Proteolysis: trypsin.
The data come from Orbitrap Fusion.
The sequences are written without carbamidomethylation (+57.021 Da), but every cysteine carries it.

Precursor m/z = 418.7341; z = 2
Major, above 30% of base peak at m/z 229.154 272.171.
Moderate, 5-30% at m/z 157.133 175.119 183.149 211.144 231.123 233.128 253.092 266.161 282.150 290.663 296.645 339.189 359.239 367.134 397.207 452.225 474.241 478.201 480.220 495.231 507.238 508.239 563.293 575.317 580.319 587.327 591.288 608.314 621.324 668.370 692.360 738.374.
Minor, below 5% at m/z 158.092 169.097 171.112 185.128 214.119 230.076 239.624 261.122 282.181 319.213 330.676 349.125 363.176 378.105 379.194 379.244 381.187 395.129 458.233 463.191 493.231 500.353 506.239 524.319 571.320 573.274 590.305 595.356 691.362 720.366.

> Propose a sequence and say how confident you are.
KHDNIPL - highly likely

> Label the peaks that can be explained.
229.15	y2
608.31	b5
580.32	a5
591.29	b5-NH3
266.16	b2
480.22	internal HDNI
211.14	y2-H2O
367.13	internal HDN
478.20	b4-NH3
495.23	b4
381.19	b3
590.31	b5-H2O
363.18	b3-H2O
Probably mixed in: KPALNAAIANNR (3+, m/z 418.24): y1 175.12, y4 474.24, b5 524.32, y5 587.33, b6 595.36